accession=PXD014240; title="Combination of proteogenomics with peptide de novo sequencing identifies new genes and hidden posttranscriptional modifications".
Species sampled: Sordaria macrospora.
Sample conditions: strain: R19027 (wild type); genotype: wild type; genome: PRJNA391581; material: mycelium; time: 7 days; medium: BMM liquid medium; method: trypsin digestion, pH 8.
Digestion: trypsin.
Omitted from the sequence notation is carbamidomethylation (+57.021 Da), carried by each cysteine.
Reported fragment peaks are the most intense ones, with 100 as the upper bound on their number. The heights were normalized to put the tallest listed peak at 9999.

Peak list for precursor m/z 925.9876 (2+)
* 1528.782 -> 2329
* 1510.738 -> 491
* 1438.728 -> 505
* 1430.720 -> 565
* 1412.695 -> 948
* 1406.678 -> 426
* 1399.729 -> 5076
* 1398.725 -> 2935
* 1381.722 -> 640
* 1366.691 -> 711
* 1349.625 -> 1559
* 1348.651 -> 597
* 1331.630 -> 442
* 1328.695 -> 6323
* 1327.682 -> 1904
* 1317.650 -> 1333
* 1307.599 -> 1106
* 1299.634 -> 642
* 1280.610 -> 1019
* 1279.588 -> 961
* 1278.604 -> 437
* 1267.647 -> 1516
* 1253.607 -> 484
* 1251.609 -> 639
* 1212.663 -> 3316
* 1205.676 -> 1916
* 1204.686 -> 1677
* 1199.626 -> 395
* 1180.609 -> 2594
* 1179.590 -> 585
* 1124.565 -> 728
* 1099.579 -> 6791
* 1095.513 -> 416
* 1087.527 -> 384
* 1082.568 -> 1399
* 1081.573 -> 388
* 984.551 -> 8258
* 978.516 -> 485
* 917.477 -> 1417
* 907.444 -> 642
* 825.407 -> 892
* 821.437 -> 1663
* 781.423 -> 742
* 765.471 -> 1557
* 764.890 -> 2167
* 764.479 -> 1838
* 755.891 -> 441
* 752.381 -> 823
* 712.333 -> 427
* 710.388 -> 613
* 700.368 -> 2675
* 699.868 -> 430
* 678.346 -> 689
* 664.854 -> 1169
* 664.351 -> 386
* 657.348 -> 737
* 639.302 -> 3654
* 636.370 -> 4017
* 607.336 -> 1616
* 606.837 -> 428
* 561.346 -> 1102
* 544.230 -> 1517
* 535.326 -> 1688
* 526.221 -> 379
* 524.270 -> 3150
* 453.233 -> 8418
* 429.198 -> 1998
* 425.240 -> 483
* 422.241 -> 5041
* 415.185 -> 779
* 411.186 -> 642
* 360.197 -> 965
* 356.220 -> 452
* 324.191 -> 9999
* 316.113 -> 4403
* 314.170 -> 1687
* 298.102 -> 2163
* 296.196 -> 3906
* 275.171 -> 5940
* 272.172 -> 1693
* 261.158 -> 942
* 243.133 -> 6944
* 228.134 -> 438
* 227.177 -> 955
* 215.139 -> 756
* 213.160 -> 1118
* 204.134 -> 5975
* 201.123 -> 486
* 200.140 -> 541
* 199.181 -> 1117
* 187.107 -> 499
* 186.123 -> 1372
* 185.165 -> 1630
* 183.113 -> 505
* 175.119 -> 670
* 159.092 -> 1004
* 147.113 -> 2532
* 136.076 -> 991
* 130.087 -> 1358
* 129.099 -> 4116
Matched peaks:
147.11 → y1 +K
204.13 → y2 +G
275.17 → y3 +A
422.24 → y4 +F
535.33 → y5 +L
636.37 → y6 +T
984.55 → y9 +GYK
1099.58 → y10 +D
1212.66 → y11 +L
606.84 → y11++
1327.68 → y12 +D
664.35 → y12++
1398.73 → y13 +A
699.87 → y13++
324.19 → b3 +(pyro)-QVI
453.23 → b4 +E
524.27 → b5 +A
639.30 → b6 +D
752.38 → b7 +L
130.09 → y1-NH3
186.12 → y2-H2O
187.11 → y2-NH3
1081.57 → y10-H2O
1510.74 → y14-NH3
1412.70 → b13-NH3
183.11 → a2
296.20 → a3
425.24 → a4
917.48 → precursor-NH3++
185.17 → internal VI-CO
213.16 → internal VI
215.14 → internal TL
243.13 → internal IE
261.16 → internal LF
298.10 → internal EAD-H2O
314.17 → internal IEA
316.11 → internal EAD
415.19 → internal ADLD
429.20 → internal IEAD
136.08 → Imm-Y
First choice: (pyro)-QVIEADLDGYKTLFAGK
Certainty: 90%
Monoisotopic mass: 1849.9462 Da
Intensity explained: 61%
Backbone bonds with an ion: 12 of 16
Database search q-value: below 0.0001
From protein: V-type proton ATPase subunit H (SMACR_04272, A0A8S9A232)
Taxon: Sordaria macrospora
Measured neutral mass: 1849.961 Da
Stretches of unproven order: Q1-I3, G9-K11